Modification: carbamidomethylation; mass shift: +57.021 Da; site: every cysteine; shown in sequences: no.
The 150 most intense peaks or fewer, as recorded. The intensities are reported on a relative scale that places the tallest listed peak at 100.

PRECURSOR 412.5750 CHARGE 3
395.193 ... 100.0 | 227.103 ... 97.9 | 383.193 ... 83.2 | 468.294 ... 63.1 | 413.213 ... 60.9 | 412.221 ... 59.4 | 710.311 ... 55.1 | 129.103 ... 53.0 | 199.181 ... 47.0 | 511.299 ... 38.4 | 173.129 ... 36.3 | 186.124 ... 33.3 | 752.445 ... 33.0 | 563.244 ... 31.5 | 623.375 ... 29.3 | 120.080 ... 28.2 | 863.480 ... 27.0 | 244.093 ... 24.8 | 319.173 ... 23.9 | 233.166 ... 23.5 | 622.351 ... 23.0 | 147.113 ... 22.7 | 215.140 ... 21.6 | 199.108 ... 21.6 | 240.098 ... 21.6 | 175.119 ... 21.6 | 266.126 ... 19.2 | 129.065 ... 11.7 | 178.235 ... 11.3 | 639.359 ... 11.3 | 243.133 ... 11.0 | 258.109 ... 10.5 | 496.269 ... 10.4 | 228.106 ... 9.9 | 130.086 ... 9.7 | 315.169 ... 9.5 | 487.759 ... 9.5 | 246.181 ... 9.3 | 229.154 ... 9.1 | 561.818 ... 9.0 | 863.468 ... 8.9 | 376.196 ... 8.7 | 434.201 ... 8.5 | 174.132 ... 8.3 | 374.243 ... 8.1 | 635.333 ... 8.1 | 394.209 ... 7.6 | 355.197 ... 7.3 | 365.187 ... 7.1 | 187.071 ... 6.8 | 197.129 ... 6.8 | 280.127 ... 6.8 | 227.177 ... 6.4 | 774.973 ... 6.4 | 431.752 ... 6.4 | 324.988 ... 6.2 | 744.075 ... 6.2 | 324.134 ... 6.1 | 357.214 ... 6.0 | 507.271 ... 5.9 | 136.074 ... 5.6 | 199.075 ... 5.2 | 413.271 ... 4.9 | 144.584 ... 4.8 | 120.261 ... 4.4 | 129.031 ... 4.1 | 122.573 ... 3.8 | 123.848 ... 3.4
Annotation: y1 (147.11); y2 (246.18); y3 (374.24); y4 (511.30); y5 (639.36); y6 (752.45); y9++ (561.82); b2 (227.18); y1-H2O (129.10); y1-NH3 (130.09); y2-NH3 (229.15); y3-NH3 (357.21); y7-NH3 (863.47); y8-H2O++ (496.27); a2 (199.18)
Likeliest peptide: LLEQIQHQVK (confidence 0.50); ILEQIQHQVK (confidence 0.50)
Mass alone cannot separate the I and L versions.

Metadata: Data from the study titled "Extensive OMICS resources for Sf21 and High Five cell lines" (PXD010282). Species listed for the study: Spodoptera frugiperda and Trichoplusia ni. Protease used: trypsin. Peaks come from MaxQuant's processed lists, in which most multiply charged fragments are given as 1+.